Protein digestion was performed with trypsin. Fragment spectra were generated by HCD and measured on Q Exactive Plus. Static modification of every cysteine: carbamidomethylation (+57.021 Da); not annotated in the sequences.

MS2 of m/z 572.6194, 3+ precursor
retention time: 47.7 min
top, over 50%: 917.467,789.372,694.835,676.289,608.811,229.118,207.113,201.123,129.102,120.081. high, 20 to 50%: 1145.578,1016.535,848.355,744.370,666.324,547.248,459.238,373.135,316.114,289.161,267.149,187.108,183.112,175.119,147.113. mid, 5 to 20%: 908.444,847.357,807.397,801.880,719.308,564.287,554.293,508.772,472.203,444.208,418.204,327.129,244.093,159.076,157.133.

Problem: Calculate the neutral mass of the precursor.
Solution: Multiplying (m/z − 1.00728) by 3 gives a neutral mass of 1714.836 Da.

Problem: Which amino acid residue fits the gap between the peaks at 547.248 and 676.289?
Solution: With a residue mass of 129.043, glutamate (E) matches the gap of 129.041.

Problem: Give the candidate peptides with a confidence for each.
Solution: LDVGN[Deamidated]AEVKLEEENR - very strong, 99%

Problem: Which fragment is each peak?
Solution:
mz,ion
175.12,y1
201.12,a2
229.12,b2
244.09,int EN
289.16,y2
316.11,int N[Deamidated]AE
373.14,int EEN
418.20,y3
459.24,y7++
508.77,y8++
547.25,y4
564.29,y9-H2O++
608.81,y10++
666.32,y11++
676.29,y5
694.84,y12++
744.37,y13++
789.37,y6
801.88,y14++
917.47,y7
1016.54,y8
1145.58,y9

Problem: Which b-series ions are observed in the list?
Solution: b2.

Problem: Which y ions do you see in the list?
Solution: y1, y2, y3, y4, y5, y6, y7, y8, y9, y10, y11, y12, y13 and y14.

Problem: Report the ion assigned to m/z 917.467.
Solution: The ion y7 accounts for m/z 917.467: the last 7 residues (KLEEENR), charge 1+.

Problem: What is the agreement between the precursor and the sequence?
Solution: The error is -0.6 ppm relative to the theoretical m/z of 572.6197.